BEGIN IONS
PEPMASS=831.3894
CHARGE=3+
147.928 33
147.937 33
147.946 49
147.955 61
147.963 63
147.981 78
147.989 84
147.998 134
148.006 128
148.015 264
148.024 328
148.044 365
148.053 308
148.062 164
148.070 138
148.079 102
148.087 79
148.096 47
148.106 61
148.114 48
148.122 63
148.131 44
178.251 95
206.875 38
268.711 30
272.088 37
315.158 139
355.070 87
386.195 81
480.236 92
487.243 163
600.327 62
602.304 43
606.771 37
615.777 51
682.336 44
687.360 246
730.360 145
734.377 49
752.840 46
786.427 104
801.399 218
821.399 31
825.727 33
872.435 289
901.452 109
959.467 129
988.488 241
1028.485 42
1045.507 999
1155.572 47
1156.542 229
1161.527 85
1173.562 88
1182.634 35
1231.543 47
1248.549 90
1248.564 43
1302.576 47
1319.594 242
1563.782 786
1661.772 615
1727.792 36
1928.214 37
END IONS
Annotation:
y2: 315.16
y3: 386.20
y4: 487.24
y5: 600.33
y6: 687.36
y7: 786.43
y8: 901.45
y9: 988.49
y10: 1045.51
y11: 1173.56
b6: 602.30
b7: 730.36
b8: 801.40
b9: 872.44
b10: 959.47
b10++: 480.24
b12: 1161.53
b13: 1248.56
b14: 1319.59
b16++: 752.84
y11-NH3: 1156.54
b11-H2O: 1028.49
b13-NH3: 1231.54
b13-H2O++: 615.78
b14-NH3: 1302.58
Proposed sequence: K[Label:13C(6)15N(2)]GGSYTQAASSDSAQGSDVSLTAC[Carbamidomethyl]K[Label:13C(6)15N(2)]
How sure: confident
Formula: C87[13C]12H162N26[15N]4O42S; Precursor error: -0.2 ppm; Matched intensity: 45%; Backbone bonds with an ion: 17 of 24; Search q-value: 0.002; Protein: HLA class I histocompatibility antigen, A alpha chain (HLA-A, P04439); Protein's organism: Homo sapiens; Observed mass: 2491.146 Da

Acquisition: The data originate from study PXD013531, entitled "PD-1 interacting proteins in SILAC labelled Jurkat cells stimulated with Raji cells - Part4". Organism of origin: Homo sapiens. Proteolytic enzyme: trypsin. The mass spectrometer used for acquisition was Orbitrap Fusion Lumos. Processing: isotope clusters collapsed and converted to charge 1; other peaks left as measured.